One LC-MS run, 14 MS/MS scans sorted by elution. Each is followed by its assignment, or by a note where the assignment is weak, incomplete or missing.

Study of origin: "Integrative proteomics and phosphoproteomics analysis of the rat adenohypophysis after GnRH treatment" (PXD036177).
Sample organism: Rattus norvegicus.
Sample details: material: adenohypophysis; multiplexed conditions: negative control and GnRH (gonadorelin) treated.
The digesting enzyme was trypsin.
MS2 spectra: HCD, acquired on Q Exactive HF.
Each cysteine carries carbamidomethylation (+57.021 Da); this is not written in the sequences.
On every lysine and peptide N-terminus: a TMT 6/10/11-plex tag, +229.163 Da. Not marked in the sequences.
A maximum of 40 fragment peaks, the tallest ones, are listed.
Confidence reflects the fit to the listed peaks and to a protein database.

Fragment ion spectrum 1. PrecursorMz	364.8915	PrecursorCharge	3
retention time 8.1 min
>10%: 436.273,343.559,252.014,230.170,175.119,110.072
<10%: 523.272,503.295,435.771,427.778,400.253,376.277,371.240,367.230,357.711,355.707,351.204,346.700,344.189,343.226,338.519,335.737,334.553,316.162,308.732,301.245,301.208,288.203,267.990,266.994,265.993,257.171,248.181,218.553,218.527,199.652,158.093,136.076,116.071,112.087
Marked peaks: -
Possible sequences: unidentified

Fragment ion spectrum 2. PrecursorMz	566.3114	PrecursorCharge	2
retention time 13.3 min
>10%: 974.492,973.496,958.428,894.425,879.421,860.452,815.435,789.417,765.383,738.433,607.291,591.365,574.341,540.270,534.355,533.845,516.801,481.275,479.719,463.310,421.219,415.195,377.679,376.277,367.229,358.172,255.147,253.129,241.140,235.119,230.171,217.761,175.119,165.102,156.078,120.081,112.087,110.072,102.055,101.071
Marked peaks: y1 = 175.119, b5 = 789.417, b6 = 860.452, y2-NH3 = 255.147, Imm-Q = 101.071, Imm-R-NH3 = 112.087, intact tag = 230.171
Possible sequences:
1) TQQMAAPR (60%)

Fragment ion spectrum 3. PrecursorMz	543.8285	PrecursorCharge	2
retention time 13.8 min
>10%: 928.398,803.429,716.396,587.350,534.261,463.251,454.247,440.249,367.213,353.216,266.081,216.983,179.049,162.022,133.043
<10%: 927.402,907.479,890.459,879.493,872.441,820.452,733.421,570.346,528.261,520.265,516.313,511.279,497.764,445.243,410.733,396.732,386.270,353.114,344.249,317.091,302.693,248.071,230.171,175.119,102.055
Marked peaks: -
Possible sequences: no peptide assigned

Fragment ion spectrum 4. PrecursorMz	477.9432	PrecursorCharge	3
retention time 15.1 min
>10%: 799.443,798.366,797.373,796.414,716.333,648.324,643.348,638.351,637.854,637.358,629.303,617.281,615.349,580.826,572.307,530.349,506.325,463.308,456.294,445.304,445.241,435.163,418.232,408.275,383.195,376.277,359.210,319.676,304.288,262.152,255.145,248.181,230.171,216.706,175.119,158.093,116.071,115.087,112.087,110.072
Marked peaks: y1 = 175.119, y5 = 617.281, b3++ = 408.275, b6++ = 580.826, y1-NH3 = 158.093, y2-NH3 = 255.145, b6-NH3++ = 572.307, Imm-R-NH3 = 112.087, intact tag = 230.171
Possible sequences:
1) IKDCGQPR (40%)

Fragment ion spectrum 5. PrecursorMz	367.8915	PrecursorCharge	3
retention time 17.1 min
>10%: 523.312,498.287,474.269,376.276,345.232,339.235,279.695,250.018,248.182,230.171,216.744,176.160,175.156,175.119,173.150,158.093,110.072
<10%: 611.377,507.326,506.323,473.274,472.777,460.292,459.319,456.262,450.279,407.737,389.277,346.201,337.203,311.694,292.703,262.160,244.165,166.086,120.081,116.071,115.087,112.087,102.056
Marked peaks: y1 = 175.119, y4 = 474.269, b5++ = 407.737, y1-NH3 = 158.093, y4-H2O = 456.262, b2-NH3 = 498.287, b3-NH3 = 611.377, Imm-E = 102.056, Imm-R-NH3 = 112.087, intact tag = 230.171
Possible sequences:
1) RELEGIR (70%)

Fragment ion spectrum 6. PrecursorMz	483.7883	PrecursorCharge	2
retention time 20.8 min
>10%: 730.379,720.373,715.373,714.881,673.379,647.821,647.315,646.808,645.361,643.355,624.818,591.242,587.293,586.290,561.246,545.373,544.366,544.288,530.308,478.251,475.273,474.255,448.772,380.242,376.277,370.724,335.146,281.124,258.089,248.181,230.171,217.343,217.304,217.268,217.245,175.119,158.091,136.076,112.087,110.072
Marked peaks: -
Possible sequences: no peptide assigned

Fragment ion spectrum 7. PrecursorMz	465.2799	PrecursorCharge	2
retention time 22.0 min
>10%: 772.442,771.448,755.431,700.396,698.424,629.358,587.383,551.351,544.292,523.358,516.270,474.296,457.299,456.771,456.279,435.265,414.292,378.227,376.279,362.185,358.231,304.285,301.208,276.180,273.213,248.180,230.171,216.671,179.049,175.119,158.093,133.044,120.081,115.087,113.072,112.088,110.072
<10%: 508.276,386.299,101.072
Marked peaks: -
Possible sequences: unidentified

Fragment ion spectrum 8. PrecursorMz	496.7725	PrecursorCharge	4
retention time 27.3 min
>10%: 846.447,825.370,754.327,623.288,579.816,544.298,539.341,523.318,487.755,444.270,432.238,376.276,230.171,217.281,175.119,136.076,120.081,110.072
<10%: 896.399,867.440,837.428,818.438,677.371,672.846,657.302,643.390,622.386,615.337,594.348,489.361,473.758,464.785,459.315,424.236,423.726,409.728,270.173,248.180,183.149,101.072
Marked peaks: -
Possible sequences: no reliable match

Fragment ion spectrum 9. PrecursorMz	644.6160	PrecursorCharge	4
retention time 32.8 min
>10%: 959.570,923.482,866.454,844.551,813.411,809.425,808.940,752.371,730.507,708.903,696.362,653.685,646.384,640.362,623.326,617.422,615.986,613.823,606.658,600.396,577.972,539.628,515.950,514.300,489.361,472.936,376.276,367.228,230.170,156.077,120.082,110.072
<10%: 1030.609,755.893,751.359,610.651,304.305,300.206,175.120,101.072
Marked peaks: -
Possible sequences: unidentified

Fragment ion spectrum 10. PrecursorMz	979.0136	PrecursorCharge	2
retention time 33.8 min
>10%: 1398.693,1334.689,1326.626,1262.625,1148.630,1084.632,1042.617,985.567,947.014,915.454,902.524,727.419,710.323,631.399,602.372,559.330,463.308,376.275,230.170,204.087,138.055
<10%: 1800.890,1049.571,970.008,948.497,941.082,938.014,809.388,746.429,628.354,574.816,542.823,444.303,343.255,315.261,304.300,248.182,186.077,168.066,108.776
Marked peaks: -
Possible sequences: none found

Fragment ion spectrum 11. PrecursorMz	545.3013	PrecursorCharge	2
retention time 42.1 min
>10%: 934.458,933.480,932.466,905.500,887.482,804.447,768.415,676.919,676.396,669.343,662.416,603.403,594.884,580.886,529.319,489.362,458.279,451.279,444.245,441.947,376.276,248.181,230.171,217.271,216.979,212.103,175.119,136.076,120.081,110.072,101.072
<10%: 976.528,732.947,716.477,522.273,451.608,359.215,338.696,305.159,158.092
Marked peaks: -
Possible sequences: no reliable match

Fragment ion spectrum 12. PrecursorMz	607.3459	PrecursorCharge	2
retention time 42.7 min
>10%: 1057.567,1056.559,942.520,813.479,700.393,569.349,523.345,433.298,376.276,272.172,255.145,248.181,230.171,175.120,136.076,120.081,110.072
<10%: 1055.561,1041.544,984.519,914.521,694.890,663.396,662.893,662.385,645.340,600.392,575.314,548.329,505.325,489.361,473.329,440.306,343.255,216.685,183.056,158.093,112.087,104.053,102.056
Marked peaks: -
Possible sequences: no confident match

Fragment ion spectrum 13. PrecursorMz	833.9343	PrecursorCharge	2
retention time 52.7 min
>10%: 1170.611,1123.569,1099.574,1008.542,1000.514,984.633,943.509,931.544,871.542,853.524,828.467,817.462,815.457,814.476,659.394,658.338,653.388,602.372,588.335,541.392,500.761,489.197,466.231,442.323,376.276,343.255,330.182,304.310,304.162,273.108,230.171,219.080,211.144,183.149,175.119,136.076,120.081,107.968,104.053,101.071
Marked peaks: -
Possible sequences: no confident match

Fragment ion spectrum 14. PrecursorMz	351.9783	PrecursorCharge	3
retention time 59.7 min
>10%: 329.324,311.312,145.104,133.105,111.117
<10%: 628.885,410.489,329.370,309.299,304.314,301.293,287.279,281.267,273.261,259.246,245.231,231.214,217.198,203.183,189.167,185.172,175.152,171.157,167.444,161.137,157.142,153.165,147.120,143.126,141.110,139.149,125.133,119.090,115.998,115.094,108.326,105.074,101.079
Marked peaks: -
Possible sequences: no peptide assigned